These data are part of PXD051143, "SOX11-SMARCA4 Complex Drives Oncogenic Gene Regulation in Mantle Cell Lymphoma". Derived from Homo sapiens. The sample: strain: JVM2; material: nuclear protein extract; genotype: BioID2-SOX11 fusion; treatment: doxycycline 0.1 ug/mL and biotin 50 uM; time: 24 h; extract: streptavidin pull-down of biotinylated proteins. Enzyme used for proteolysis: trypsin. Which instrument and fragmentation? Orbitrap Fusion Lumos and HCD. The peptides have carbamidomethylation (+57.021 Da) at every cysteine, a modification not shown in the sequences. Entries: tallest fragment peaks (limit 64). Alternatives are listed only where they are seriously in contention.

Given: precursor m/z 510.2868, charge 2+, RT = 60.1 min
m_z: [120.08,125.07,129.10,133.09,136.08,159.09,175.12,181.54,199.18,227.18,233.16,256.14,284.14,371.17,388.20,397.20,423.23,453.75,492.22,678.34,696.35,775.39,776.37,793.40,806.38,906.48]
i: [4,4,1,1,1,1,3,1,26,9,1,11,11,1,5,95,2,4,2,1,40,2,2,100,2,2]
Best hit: ILPWSTFR (prob. 99%)
Modified residues: none
Formula: C50H74N12O11
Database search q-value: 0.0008
Precursor neutral mass: 1018.559 Da
Assignments: F immonium (120.08); W immonium (159.09); y_1 (175.12); a_2 (199.18); b_2 (227.18); internal-PW-CO (256.14); internal-PW (284.14); internal-PWS (371.17); y_6-H2O++ (388.20); y_6++ (397.20); y_3 (423.23); y_7++ (453.75); y_5-H2O (678.34); y_5 (696.35); y_6-H2O (775.39); y_6-NH3 (776.37); y_6 (793.40); y_7 (906.48)